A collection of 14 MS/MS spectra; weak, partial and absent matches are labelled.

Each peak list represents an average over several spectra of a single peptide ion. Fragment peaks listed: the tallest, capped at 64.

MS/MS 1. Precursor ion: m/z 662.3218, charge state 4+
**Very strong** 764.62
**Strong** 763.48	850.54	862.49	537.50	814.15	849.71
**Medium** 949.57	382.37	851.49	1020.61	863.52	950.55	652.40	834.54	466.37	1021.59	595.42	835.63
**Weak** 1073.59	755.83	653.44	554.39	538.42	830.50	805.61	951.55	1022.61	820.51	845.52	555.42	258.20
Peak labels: y3 +YQR = 466.37, y4 +E = 595.42, y6 +PA = 763.48, y6++ = 382.37, y7 +S = 850.54, y8 +V = 949.57, y9 +A = 1020.61, b5 = 652.40, b7 +PI = 862.49, b9 +PN = 1073.59, b9++ = 537.50, b14++ = 764.62, b15++ +V = 814.15, b16++ +A = 849.71, b7-NH3 = 845.52, a7 = 834.54, b5 13C = 653.44, y7 13C = 851.49, b7 13C = 863.52, y8 13C = 950.55, y9 13C = 1021.59
Peptide: NEDRHPIPNPAGDNVAVSPAEYQR (90%)
Calculated mass: 2645.2582 Da
Bonds covered: 10 of 23

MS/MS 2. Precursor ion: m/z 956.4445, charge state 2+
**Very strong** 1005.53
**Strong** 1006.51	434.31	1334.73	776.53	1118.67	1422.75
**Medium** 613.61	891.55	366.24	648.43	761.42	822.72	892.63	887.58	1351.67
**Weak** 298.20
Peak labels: y4 = 434.31, y7 +ENV = 776.53, y8 +D = 891.55, y9 +N = 1005.53, y10 +I = 1118.67, y12 +DT = 1334.73, a12 = 1351.67, y8 13C = 892.63, y9 13C = 1006.51
Peptide: LVDYSDTINDENVEASK (90%)
Calculated mass: 1910.8745 Da
Bonds covered: 6 of 16

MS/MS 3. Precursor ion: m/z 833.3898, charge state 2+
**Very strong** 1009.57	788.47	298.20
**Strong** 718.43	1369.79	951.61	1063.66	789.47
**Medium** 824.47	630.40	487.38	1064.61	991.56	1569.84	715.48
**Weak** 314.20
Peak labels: y4 = 487.38, y7 +LMG = 788.47, y8 +Y = 951.61, b3 +PAE = 298.20, b7 = 715.48, b9 +YL = 991.56, a6 = 630.40, p-H2O++ = 824.47, y7 13C = 789.47
Peptide: PAESC[Carbamidomethyl]LGYLMGSPQR (85%)
Calculated mass: 1664.7651 Da
Bonds covered: 5 of 14

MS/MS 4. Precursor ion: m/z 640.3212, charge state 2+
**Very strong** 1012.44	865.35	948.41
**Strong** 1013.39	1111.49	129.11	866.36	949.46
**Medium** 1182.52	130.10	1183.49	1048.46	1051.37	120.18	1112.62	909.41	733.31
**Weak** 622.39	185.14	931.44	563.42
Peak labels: y8 = 865.35, y9 +F = 1012.44, y10 +V = 1111.49, y11 +A = 1182.52, b9 = 931.44, y1-H2O = 129.11, imm F = 120.18, y8 13C = 866.36, y9 13C = 1013.39, y10 13C = 1112.62, y11 13C = 1183.49
Peptide: PAVFAM[Oxidation]SNPTTK (90%)
Calculated mass: 1278.6278 Da
Bonds covered: 5 of 11

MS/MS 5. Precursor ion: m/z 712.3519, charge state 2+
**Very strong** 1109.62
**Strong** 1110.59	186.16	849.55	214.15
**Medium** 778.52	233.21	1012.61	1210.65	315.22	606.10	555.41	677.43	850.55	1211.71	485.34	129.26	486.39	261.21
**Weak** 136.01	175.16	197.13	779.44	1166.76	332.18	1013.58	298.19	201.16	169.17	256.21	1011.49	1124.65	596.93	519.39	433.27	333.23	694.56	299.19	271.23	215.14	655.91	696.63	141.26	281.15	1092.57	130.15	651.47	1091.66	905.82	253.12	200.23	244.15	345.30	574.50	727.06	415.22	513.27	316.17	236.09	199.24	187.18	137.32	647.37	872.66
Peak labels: y1 +R = 175.16, y3 +AS = 333.23, y4 +W = 519.39, y6 +AS = 677.43, y7 +T = 778.52, y8 +A = 849.55, y9 +Y = 1012.61, y10 +P = 1109.62, y10++ = 555.41, y11 +T = 1210.65, y11++ = 606.10, b2 +NV = 214.15, b3 +T = 315.22, y2-H2O = 244.15, y10-NH3 = 1092.57, b2-NH3 = 197.13, b3-NH3 = 298.19, a2 = 186.16, imm Y = 136.01, y7 13C = 779.44, y8 13C = 850.55, y9 13C = 1013.58, y10 13C = 1110.59, y11 13C = 1211.71
Peptide: NVTPYATASWASR (99%)
Calculated mass: 1422.6892 Da
Bonds covered: 9 of 12

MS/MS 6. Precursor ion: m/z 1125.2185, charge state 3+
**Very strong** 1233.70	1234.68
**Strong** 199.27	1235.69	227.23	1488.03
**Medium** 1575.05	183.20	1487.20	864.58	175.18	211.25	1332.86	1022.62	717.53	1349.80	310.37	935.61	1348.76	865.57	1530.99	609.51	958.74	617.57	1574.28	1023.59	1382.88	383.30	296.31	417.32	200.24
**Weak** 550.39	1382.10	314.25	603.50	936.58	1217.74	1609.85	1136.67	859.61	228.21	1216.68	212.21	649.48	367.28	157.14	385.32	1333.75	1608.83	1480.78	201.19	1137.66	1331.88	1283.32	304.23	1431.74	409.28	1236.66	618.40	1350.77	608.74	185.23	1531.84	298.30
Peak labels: y1 +R = 175.18, y2 +E = 304.23, y3 +L = 417.32, y4 +W = 603.50, y5 +N = 717.53, y6 +F = 864.58, y7 +A = 935.61, y8 +S = 1022.62, y9 +N = 1136.67, y10 +P = 1233.70, y10++ = 617.57, y11 +D = 1348.76, y13 +EM = 1608.83, y21++ = 1283.32, y22++ +V = 1332.86, y23++ +V = 1382.10, y25++ +PI = 1487.20, y26++ +S = 1530.99, y27++ +S = 1574.28, b2 +LL = 227.23, b3 +S = 314.25, b14 = 1488.03, y1-H2O = 157.14, y10-NH3 = 1216.68, b3-H2O = 296.31, b4-H2O = 383.30, a2 = 199.27, y6 13C = 865.57, y7 13C = 936.58, y8 13C = 1023.59, y9 13C = 1137.66, y10 13C = 1234.68, y13 13C = 1609.85
Peptide: LLSSPIVVEALHVQ[Deamidated]YDEMDPNSAFNWLER (60%); else LLSSPIVVEALHVQYDEMDPN[Deamidated]SAFNWLER (35%)

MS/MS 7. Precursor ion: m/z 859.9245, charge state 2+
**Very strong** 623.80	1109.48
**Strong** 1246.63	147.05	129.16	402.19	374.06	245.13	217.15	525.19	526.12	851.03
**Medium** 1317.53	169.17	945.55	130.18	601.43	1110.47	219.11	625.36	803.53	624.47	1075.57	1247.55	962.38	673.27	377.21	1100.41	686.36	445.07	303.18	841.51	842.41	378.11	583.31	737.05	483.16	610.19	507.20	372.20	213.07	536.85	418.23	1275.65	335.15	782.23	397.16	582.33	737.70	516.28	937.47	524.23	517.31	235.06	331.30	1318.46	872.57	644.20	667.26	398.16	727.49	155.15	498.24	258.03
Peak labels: y1 +K = 147.05, y3 +GV = 303.18, y4 +V = 402.19, y8 = 937.47, y10 +GD = 1109.48, y11 +H = 1246.63, y11++ = 623.80, y12++ +V = 673.27, y14++ +ME = 803.53, b2 +LM = 245.13, b3 +E = 374.06, b5 +VH = 610.19, b6 +G = 667.26, b7 +D = 782.23, b11 = 1317.53, y1-H2O = 129.16, a2 = 217.15, a5 = 582.33, p-H2O++ = 851.03, y10 13C = 1110.47, y11 13C = 1247.55, b11 13C = 1318.46
Peptide: LMEVHGDYKEDVGVK (99%)
Calculated mass: 1717.8345 Da
Bonds covered: 10 of 14

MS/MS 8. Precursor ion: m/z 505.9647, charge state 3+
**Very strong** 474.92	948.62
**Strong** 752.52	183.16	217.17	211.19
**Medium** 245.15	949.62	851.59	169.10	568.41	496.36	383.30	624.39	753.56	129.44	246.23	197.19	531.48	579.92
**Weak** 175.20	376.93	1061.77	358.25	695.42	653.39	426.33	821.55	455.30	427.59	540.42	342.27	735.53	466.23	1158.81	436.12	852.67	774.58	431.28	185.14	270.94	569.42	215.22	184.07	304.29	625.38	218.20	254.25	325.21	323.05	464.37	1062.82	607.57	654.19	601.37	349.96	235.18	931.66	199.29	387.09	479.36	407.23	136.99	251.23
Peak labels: y1 +R = 175.20, y2 +A = 246.23, y3 +H = 383.30, y4 +L = 496.36, y5 +Q = 624.39, y6 +A = 695.42, y7 +G = 752.52, y7++ = 376.93, y8 +V = 851.59, y8++ = 426.33, y9 +P = 948.62, y9++ = 474.92, y10 +L = 1061.77, y10++ = 531.48, y11 +P = 1158.81, y11++ = 579.92, y12++ +F = 653.39, b2 +LP = 211.19, b3 +F = 358.25, b4 +P = 455.30, b5 +L = 568.41, b8 +PVG = 821.55, y4-NH3 = 479.36, a2 = 183.16, a5 = 540.42, b5 13C = 569.42, y5 13C = 625.38, y7 13C = 753.56, y8 13C = 852.67, y9 13C = 949.62, y10 13C = 1062.82
Peptide: LPFPLPVGAQLHAR (99%)
Calculated mass: 1514.8722 Da
Bonds covered: 12 of 13

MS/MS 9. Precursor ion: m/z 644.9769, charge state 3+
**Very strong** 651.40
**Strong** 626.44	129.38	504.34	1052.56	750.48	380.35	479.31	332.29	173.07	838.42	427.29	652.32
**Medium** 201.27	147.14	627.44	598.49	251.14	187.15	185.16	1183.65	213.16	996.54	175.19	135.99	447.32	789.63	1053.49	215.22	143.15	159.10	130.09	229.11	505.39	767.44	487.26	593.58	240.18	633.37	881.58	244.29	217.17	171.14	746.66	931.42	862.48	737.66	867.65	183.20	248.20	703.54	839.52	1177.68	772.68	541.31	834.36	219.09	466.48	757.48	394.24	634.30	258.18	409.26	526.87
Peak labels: y1 +K = 147.14, y3 +GQ = 332.29, y4 +N[Deamidated] = 447.32, y5 +G = 504.34, y6 +F = 651.40, y7 +V = 750.48, y8 +M = 881.58, y9 +D = 996.54, b2 +LH = 251.14, b3 +E = 380.35, b4 +V = 479.31, b4++ = 240.18, b5 +F = 626.44, b7 +PD = 838.42, b9 +VD = 1052.56, b9++ = 526.87, b10 +M = 1183.65, y2-NH3 = 258.18, y5-NH3 = 487.26, y5 13C = 505.39, b5 13C = 627.44, y6 13C = 652.32, b7 13C = 839.52, b9 13C = 1053.49
Peptide: LHEVFPDVDMVFGN[Deamidated]GQK (95%)
Calculated mass: 1931.9087 Da
Bonds covered: 13 of 16

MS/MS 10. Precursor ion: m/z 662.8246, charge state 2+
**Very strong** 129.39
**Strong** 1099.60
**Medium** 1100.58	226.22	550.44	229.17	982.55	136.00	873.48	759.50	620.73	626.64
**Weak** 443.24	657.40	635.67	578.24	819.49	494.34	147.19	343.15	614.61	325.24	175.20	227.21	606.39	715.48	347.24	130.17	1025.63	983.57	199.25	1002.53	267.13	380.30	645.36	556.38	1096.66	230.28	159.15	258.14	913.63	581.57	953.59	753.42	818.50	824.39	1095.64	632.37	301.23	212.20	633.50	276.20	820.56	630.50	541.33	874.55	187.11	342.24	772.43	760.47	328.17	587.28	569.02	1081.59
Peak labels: y1 +K = 147.19, y2 +E = 276.20, y3 +A = 347.24, y4 +F = 494.34, y5 +Y = 657.40, y6 +D = 772.43, y7 +T = 873.48, y8 +E = 1002.53, y9 +P = 1099.60, y9++ = 550.44, b2 +PK = 226.22, y2-H2O = 258.14, y9-H2O = 1081.59, imm Y = 136.00, y7 13C = 874.55, y9 13C = 1100.58
Peptide: PKPETDYFAEK (99%)
Calculated mass: 1323.6347 Da
Bonds covered: 9 of 10

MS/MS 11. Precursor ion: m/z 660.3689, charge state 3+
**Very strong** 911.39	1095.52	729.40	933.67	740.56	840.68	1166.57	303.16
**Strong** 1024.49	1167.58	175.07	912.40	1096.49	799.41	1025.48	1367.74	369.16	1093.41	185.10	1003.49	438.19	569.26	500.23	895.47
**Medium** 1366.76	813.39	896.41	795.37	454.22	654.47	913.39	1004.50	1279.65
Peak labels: y1 +R = 175.07, y2 +K = 303.16, y4 +EH = 569.26, y7 +VEN = 911.39, y8 +I = 1024.49, y9 +A = 1095.52, y10 +A = 1166.57, y11 +L = 1279.65, y12 +S = 1366.76, y13++ +I = 740.56, y15++ +SL = 840.68, y17++ +GE = 933.67, b5 = 500.23, b8 +ISL = 813.39, b4-H2O = 369.16, b8-H2O = 795.37, p-H2O+++ = 654.47, y7 13C = 912.40, y8 13C = 1025.48, y9 13C = 1096.49, y10 13C = 1167.58
Peptide: LGESLISLAAIVENEHKR (99%)
Calculated mass: 1978.0847 Da
Bonds covered: 12 of 17

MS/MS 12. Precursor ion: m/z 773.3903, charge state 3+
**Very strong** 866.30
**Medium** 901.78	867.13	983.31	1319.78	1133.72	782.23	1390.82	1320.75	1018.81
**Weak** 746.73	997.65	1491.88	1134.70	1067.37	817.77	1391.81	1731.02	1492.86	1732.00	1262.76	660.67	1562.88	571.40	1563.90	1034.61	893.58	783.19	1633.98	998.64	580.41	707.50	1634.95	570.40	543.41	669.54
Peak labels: y9 = 1133.72, y10 +E = 1262.76, y11 +G = 1319.78, y11++ = 660.67, y12 +A = 1390.82, y13 +T = 1491.88, y13++ = 746.73, y14 +A = 1562.88, y14++ = 782.23, y15 +A = 1633.98, y15++ = 817.77, y16 +P = 1731.02, y16++ = 866.30, y17++ +A = 901.78, y18++ +Y = 983.31, y19++ +A = 1018.81, y20++ +P = 1067.37, b6-H2O = 570.40, b6-NH3 = 571.40, y9 13C = 1134.70, y11 13C = 1320.75, y13 13C = 1492.86, y14 13C = 1563.90, y15 13C = 1634.95, y16 13C = 1732.00
Peptide: NAPAYAPAATAGEHSLVEFFVR (99%)
Calculated mass: 2317.1491 Da
Bonds covered: 12 of 21

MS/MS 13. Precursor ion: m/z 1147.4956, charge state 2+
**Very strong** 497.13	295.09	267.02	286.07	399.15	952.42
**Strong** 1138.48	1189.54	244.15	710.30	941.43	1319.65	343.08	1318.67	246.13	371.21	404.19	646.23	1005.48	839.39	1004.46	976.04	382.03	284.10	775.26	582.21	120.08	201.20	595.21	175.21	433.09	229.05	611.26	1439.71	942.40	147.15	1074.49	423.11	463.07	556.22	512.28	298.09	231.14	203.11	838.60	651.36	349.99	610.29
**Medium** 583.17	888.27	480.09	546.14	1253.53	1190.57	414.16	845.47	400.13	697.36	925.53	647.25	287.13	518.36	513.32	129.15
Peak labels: y1 +K = 147.15, y2 +V = 246.13, y5 +M[Oxidation]SD = 595.21, y6 +D = 710.30, y7 +E = 839.39, y8 +L = 952.42, y11 +DSV = 1253.53, y12 +W = 1439.71, b2 +M[Oxidation]F = 295.09, b3 +S = 382.03, b4 +D = 497.13, b5 +L = 610.29, b6 +S = 697.36, y1-H2O = 129.15, b4-NH3 = 480.09, a2 = 267.02, a5 = 582.21, imm F = 120.08
Peptide: M[Oxidation]FSDLSGTWDSVLEDM[Oxidation]SDVK (99%)
Calculated mass: 2292.9766 Da
Bonds covered: 13 of 19

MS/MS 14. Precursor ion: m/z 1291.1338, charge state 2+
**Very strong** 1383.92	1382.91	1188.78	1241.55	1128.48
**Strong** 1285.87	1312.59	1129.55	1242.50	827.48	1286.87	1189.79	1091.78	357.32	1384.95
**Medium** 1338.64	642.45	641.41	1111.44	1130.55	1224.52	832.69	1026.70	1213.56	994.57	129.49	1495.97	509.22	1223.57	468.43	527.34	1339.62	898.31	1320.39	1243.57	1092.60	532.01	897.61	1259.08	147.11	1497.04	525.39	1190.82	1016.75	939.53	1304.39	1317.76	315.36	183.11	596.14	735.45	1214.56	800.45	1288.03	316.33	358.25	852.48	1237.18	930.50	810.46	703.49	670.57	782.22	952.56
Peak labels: y1 +K = 147.11, y3 +PL = 357.32, y6 +GVE = 642.45, y9 +LAA = 897.61, y10 +P = 994.57, y11 +P = 1091.78, y12 +P = 1188.78, y13 +P = 1285.87, y14 +P = 1382.91, y15 +L = 1495.97, y4-H2O = 468.43, y3 13C = 358.25, y11 13C = 1092.60, y12 13C = 1189.79, y13 13C = 1286.87, y14 13C = 1383.92, y15 13C = 1497.04
Peptide: MESHNGEADDLPPPPPLAAGVEPLK (90%)
Calculated mass: 2580.2530 Da
Bonds covered: 10 of 24

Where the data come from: The sample originates from Zea mays. Precursor fragmentation: HCD. Expect fragment mass errors of up to 0.5 m/z.